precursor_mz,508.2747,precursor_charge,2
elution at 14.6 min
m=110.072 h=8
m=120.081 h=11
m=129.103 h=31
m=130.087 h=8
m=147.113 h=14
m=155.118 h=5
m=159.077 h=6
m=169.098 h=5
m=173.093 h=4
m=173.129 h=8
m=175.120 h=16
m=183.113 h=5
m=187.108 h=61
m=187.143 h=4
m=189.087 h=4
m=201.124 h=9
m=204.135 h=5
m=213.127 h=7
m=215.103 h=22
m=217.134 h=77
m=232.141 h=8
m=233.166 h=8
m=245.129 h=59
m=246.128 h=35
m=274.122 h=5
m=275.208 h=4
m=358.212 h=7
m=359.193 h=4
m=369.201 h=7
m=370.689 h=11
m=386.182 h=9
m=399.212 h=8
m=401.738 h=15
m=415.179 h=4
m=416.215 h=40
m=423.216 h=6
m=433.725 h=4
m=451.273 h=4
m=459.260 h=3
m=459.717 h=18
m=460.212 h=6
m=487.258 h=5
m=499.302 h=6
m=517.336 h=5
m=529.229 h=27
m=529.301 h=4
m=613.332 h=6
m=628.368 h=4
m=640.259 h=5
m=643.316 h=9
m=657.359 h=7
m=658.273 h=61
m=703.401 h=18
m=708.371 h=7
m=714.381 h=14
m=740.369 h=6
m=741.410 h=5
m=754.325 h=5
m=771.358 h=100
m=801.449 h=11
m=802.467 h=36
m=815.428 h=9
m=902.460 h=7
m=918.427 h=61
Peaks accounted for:
147.113	y(1)
529.301	y(4)
657.359	y(6)
714.381	y(7)
815.428	y(8)
902.460	y(9)
201.124	b(2)
359.193	b(4)
416.215	b(5)
487.258	b(6)
129.103	y(1)-H2O
130.087	y(1)-NH3
399.212	y(8)-H2O++
183.113	b(2)-H2O
173.129	a(2)
459.260	a(6)
Proposed sequence: LSTGGALPD(+57.02)K
Est. probability: 0.40
Other candidates: anything else - 0.60
Precursor neutral mass: 1014.535 Da

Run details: The sample under study is from Danio rerio. Conditions of this sample: material: gastrointestinal tract. Enzymatic digestion was performed using trypsin. These are HCD spectra acquired on Q Exactive HF.